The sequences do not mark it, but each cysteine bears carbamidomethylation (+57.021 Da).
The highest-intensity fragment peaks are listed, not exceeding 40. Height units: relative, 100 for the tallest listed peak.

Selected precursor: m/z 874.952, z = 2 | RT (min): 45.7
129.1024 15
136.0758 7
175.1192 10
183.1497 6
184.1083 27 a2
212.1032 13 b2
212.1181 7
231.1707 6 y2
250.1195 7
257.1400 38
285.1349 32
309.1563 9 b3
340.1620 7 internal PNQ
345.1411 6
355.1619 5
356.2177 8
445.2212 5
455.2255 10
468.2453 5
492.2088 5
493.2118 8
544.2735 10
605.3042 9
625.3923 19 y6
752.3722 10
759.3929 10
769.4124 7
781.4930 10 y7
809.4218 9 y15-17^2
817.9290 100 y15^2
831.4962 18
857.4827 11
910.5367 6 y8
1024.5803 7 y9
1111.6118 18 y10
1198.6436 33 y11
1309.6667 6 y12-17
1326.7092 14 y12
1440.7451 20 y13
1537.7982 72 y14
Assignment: NPPNQSSNERPPSLLV
Probability: 99%
Modified residues: none
Theoretical neutral mass: 1747.8853 Da
Share of listed intensity explained: 60%
Measured neutral mass: 1747.889 Da

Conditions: The biological material was derived from Homo sapiens. Sample conditions: clinical group: histologically normal; time: adult; material: CD4+ T cells; extract: basic reversed-phase peptide fractionation; method: basic reversed-phase fractionation, LTQ Orbitrap Elite; fraction: 02. The fragments were produced by HCD.